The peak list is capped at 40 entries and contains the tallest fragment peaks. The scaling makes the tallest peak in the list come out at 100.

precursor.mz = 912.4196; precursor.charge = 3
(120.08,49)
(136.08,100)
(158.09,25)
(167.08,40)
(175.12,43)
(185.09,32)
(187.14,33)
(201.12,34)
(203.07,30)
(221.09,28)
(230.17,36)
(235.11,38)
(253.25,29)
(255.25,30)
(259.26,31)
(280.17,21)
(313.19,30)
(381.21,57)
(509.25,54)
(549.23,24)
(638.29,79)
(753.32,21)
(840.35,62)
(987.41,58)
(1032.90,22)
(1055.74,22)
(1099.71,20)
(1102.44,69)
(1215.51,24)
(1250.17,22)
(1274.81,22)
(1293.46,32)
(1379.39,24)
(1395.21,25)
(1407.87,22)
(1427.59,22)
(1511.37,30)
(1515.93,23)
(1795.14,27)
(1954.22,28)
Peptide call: YGGSTTVNPSLTINDLDFSDEGNYR
Confidence in the match: very likely
Molecular formula: C117H175N31O45; Error: +0.4 ppm; Explained intensity: 57%; Bonds covered: 8 of 24; Protein match: Hemicentin (MGAL_10B047027, A0A8B6FU41); Protein positions: 85-109; Species: Mytilus galloprovincialis
What each peak is: 120.08 imm F; 136.08 imm Y; 158.09 y1-NH3+; 167.08 internal-PS-H2O; 175.12 y1+; 185.09 internal-PS; 201.12 internal-TV; 203.07 internal-SD; 221.09 b2+; 235.11 internal-FS; 509.25 y4+; 549.23 b6-H2O+; 638.29 y5+; 753.32 y6+; 840.35 y7+; 987.41 y8+; 1102.44 y9+; 1427.59 y12-NH3+

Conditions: Material from Mytilus galloprovincialis was analysed. Sample details: material: oocytes; multiplexed conditions: seawater control, DMSO 1.5 M, ethylene glycol 1.5 M, each cryoprotectant with flash freezing or monitored slow freezing; fraction: 2. Digestion: trypsin. Measurements were performed with LTQ Orbitrap Elite as the instrument.